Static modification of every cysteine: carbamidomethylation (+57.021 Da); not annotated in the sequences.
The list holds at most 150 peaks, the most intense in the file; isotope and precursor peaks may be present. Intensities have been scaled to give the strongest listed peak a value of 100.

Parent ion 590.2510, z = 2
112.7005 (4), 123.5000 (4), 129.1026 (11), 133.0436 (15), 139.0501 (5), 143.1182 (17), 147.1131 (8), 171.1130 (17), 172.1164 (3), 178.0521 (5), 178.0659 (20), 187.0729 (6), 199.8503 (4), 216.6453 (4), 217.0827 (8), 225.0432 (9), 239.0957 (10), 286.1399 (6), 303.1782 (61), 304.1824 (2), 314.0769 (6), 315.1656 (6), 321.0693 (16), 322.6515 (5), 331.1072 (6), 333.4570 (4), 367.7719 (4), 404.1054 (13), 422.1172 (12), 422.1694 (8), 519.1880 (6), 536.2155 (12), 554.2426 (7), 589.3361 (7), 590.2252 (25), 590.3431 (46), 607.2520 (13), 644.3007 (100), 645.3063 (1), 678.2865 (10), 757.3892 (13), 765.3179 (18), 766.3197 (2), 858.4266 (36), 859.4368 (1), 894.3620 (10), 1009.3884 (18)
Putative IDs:
  VADESAANCDK: 99%
Intensity explained: 30% | Cleavages seen: 8 of 10 | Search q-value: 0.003 | From protein: Albumin (Alb, P07724)
Peaks accounted for: y1 (147.1131); y3 (422.1694); y4 (536.2155); y5 (607.2520); y6 (678.2865); y7 (765.3179); y8 (894.3620); y9 (1009.3884); b2 (171.1130); b3 (286.1399); y1-18 (129.1026); y4-17 (519.1880); a2 (143.1182); AD internal (187.0729); ES internal (217.0827); Imm-C(cam) (133.0436); b2+i (172.1164); y7+i (766.3197)

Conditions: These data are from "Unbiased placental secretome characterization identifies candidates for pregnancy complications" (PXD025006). The sample derives from Mus musculus. Protease: trypsin. The spectra were recorded on Q Exactive.